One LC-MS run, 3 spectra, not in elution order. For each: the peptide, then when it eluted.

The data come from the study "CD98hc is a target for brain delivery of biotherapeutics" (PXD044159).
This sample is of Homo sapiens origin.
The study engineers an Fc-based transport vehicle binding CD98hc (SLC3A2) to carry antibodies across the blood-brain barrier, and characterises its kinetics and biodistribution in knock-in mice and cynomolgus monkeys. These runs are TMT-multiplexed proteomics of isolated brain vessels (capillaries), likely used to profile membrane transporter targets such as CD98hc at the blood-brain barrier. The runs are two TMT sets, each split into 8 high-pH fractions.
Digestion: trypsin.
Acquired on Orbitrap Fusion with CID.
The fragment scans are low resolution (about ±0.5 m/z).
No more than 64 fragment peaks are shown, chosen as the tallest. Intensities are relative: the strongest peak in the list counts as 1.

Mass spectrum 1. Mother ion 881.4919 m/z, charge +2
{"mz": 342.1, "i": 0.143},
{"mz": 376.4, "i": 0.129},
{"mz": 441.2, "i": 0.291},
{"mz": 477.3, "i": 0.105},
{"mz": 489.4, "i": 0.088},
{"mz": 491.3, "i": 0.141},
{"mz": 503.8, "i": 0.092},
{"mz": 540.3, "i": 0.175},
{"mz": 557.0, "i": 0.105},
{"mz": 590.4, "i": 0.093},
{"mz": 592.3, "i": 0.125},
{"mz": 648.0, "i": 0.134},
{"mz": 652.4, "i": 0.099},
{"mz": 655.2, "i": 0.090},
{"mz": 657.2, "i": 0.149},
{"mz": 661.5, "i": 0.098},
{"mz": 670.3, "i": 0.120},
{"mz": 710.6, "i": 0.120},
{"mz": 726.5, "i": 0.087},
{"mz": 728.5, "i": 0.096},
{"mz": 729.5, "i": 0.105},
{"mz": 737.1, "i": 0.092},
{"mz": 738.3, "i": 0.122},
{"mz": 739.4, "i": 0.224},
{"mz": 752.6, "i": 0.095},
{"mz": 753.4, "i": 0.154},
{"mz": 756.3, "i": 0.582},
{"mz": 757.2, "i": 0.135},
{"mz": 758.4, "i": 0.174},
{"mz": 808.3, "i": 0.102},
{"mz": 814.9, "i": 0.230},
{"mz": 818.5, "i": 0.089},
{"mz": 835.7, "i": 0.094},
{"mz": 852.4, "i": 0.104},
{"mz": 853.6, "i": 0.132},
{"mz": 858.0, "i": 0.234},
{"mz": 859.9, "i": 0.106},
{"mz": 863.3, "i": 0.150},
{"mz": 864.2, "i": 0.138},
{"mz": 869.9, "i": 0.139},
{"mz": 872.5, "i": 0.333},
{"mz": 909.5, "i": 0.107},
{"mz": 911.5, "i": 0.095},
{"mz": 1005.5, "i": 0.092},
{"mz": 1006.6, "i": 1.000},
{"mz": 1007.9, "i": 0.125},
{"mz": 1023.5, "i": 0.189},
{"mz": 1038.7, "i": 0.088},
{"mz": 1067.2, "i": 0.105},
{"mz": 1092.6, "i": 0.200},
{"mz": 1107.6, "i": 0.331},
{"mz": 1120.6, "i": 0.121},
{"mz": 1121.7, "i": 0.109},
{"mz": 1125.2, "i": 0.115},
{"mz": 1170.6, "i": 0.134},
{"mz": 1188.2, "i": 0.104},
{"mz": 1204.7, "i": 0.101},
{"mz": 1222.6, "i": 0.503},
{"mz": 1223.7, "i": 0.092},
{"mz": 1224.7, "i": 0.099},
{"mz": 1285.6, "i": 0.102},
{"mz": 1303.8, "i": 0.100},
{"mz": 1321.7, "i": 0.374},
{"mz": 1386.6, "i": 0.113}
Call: DLLVVDTPGLFDTK[+229.1629]
Estimated confidence: secure
Annotation:
m/z 477.3: y_2
m/z 592.3: y_3
m/z 739.4: y_4
m/z 852.4: y_5
m/z 909.5: y_6
m/z 1006.6: y_7
m/z 503.8: y_7^2+
m/z 1107.6: y_8
m/z 1222.6: y_9
m/z 1321.7: y_10
m/z 661.5: y_10^2+
m/z 342.1: b_3
m/z 441.2: b_4
m/z 540.3: b_5
m/z 756.3: b_7
m/z 1023.5: b_10
m/z 1170.6: b_11
m/z 1285.6: b_12
m/z 1386.6: b_13
m/z 738.3: b_7-18
m/z 1005.5: b_10-18
m/z 872.5: p-18^2+
m/z 757.2: b_7 iso1
m/z 1223.7: y_9 iso1
Retention time: 168.8 min

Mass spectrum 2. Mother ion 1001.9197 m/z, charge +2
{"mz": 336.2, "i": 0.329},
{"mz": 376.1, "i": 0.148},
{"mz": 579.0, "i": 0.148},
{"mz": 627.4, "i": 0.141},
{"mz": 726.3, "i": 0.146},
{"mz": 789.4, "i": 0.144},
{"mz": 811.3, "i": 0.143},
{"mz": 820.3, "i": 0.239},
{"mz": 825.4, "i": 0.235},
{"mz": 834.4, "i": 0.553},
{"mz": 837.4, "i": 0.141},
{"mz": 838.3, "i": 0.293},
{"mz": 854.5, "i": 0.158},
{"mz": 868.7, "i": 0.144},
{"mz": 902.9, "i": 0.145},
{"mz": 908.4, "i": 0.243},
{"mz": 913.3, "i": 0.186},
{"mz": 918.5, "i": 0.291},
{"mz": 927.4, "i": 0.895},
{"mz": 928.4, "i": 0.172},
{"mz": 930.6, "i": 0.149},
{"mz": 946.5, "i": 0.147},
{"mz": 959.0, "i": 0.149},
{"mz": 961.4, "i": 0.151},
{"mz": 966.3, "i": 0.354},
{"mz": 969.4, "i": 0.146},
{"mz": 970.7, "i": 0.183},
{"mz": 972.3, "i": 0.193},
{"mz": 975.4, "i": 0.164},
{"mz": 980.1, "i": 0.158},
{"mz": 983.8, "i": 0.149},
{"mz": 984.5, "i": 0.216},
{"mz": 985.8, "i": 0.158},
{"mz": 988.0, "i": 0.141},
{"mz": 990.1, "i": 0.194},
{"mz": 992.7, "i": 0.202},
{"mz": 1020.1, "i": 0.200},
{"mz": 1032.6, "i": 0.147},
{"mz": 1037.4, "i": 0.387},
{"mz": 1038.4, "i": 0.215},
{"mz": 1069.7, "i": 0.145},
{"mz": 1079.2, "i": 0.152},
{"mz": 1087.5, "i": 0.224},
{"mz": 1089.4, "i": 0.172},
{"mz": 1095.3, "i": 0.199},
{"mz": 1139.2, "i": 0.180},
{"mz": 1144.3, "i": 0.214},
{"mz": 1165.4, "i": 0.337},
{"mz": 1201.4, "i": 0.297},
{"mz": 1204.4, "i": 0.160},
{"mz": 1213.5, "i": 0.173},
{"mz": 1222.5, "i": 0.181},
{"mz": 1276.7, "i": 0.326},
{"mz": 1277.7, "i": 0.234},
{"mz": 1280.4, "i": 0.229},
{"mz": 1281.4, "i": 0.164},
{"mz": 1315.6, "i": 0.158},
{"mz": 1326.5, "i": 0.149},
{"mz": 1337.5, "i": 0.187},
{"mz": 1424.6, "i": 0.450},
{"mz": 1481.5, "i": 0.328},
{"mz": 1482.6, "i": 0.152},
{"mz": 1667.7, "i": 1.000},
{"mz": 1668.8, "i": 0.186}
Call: [+229.1629]-FEGNC[+57.0215]AEQDGSGWWM
Estimated confidence: secure
Annotation:
m/z 336.2: y_2
m/z 838.3: y_7
m/z 966.3: y_8
m/z 1095.3: y_9
m/z 1326.5: y_11
m/z 837.4: b_5
m/z 908.4: b_6
m/z 1037.4: b_7
m/z 1165.4: b_8
m/z 1280.4: b_9
m/z 1337.5: b_10
m/z 1424.6: b_11
m/z 1481.5: b_12
m/z 1667.7: b_13
m/z 820.3: b_5-17 or y_7-18
m/z 1038.4: b_7 iso1
m/z 1281.4: b_9 iso1
m/z 1482.6: b_12 iso1
m/z 1668.8: b_13 iso1
Retention time: 150.8 min

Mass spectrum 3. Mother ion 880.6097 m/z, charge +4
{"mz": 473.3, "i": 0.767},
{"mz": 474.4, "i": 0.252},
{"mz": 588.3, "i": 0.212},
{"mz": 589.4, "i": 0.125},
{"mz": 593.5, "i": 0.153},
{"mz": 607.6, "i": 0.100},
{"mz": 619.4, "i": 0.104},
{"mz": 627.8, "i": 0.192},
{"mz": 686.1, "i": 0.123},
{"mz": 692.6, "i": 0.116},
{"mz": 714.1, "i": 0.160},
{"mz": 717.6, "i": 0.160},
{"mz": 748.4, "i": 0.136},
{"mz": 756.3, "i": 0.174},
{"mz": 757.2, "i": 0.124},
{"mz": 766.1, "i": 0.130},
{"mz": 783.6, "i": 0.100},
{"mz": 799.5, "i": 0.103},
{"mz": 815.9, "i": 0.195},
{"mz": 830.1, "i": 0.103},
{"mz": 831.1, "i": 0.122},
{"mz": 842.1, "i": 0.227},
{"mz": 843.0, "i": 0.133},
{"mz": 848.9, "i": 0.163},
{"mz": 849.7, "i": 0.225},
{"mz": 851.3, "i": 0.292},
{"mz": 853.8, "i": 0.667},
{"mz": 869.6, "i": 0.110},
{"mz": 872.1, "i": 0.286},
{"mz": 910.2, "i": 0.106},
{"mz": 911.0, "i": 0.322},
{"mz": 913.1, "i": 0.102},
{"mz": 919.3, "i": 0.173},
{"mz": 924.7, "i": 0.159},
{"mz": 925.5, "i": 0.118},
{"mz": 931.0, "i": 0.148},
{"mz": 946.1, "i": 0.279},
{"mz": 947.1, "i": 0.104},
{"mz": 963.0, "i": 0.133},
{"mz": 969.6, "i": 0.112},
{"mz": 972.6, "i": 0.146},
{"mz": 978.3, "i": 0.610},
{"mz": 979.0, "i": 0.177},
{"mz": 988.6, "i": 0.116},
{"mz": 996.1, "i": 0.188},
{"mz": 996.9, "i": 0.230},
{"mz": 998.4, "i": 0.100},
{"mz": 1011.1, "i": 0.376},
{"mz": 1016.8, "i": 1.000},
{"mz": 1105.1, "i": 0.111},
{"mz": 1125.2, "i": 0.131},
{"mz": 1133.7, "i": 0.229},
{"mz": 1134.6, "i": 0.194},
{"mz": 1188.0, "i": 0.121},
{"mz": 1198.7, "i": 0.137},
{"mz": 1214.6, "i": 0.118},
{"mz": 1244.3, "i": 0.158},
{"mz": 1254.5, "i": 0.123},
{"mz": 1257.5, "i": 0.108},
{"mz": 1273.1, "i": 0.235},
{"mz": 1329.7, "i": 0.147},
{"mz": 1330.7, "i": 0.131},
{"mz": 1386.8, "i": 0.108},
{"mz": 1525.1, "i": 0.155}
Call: C[+57.0215]AHGYFNFQEGGC[+57.0215]TAC[+57.0215]EC[+57.0215]SHLGNNC[+57.0215]DPK[+229.1629]
Estimated confidence: secure
Annotation:
m/z 473.3: y_2
m/z 588.3: y_3
m/z 748.4: y_4
m/z 686.1: y_10^2+
m/z 766.1: y_11^2+
m/z 946.1: y_14^2+
m/z 1105.1: y_17^2+
m/z 1133.7: y_18^2+
m/z 1254.5: b_10
m/z 627.8: b_10^2+
m/z 851.3: b_15^2+
m/z 931.0: b_16^2+
m/z 1244.3: b_21^2+
m/z 848.9: b_22^3+
m/z 1329.7: b_23^2+
m/z 1386.8: b_24^2+
m/z 978.3: b_25^3+
m/z 1016.8: b_26^3+
m/z 474.4: y_2 iso1
Retention time: 56.0 min